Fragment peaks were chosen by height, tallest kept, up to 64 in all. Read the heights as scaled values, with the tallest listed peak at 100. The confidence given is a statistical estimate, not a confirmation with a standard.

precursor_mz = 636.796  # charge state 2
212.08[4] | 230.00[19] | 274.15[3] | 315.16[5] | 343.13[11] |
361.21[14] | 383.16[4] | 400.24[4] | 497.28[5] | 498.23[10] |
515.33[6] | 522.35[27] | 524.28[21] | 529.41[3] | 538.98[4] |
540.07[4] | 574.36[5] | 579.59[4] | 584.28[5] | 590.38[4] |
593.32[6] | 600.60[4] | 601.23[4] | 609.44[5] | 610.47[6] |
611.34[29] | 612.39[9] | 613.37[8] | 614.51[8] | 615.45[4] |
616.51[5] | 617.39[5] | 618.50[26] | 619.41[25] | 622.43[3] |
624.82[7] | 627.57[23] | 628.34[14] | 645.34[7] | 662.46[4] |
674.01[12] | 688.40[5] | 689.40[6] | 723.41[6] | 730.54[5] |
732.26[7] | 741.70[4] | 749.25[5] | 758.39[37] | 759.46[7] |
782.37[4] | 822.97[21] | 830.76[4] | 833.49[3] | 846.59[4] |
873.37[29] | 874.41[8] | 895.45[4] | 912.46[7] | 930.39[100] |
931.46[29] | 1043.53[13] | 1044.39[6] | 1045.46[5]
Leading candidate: DNIGDFSYSVR
Certainty: confident
Alternatives: none found
Bond coverage: 8 of 10 | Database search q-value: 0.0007 | Precursor neutral mass: 1271.577 Da
Peak labels:
* 930.39 = y8
* 758.39 = y6
* 931.46 = y8 isotope
* 611.34 = y5
* 873.37 = y7
* 522.35 = y9++
* 627.57 = precursor-H2O++
* 524.28 = y4
* 230.00 = b2
* 361.21 = y3
* 1043.53 = y9
* 343.13 = b3
* 498.23 = b5-NH3
* 612.39 = y5 isotope
* 874.41 = y7 isotope
* 645.34 = b6-NH3
* 759.46 = y6 isotope
* 732.26 = b7-NH3
* 515.33 = b5
* 1044.39 = y9 isotope
* 593.32 = y5-H2O
* 497.28 = b5-H2O
* 315.16 = a3
* 749.25 = b7
* 383.16 = b4-NH3
* 400.24 = b4
* 212.08 = b2-H2O
* 274.15 = y2

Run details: Digestion of the proteins employed trypsin. Peptides were fragmented with CID and the spectra were recorded on LTQ Orbitrap Velos. Fragment masses are of low resolution, good to about 0.5 m/z.